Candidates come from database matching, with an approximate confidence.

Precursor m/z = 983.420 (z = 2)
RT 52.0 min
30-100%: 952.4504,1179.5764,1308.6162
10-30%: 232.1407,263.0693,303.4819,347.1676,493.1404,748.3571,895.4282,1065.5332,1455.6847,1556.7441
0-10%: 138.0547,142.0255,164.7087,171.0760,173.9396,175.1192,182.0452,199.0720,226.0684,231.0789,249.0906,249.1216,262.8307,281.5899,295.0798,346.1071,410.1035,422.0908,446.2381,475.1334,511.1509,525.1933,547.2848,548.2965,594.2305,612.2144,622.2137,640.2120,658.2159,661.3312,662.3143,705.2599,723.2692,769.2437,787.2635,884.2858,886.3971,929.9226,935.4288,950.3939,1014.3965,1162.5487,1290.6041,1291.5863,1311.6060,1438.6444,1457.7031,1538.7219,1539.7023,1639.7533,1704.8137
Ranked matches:
* DM[Oxidation]M[Oxidation]TFENIGFSNTVDGR (confidence 99%)
Chemical formula: C81H124N22O31S2; Theoretical neutral mass: 1964.8244 Da; Intensity explained: 88%; Organism: Drosophila melanogaster; Measured neutral mass: 1964.825 Da
Peak identities:
175.1192  y1
199.0720  b2-CH4SO
231.0789  internal-M[Oxidation]T-H2O
232.1407  y2
249.0906  internal-M[Oxidation]T
249.1216  internal-TF
263.0693  b2
295.0798  internal-M[Oxidation]M[Oxidation]
346.1071  b3-CH4SO
347.1676  y3
410.1035  b3
446.2381  y4
493.1404  b4-H2O
511.1509  b4
547.2848  y5
640.2120  b5-H2O
658.2159  b5
661.3312  y6
723.2692  b6-CH4SO
748.3571  y7
769.2437  b6-H2O
787.2635  b6
884.2858  b7-NH3
895.4282  y8
935.4288  y9-NH3
950.3939  b8-CH4SO
952.4504  y9
1014.3965  b8
1065.5332  y10
1162.5487  y11-NH3
1179.5764  y11
1290.6041  y12-H2O
1291.5863  y12-NH3
1308.6162  y12
1438.6444  y13-NH3
1455.6847  y13
1538.7219  y14-H2O
1539.7023  y14-NH3
1556.7441  y14

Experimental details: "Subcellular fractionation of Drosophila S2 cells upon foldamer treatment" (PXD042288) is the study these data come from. This sample is of Drosophila melanogaster origin. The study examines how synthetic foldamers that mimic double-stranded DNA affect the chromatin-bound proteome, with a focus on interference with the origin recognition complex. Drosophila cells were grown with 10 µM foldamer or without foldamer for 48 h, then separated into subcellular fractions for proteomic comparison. The sample: material: cultured cells; medium: Schneider's Drosophila medium; time: 48 h. Cleaved with trypsin. Instrument: Q Exactive HF; fragmentation: HCD.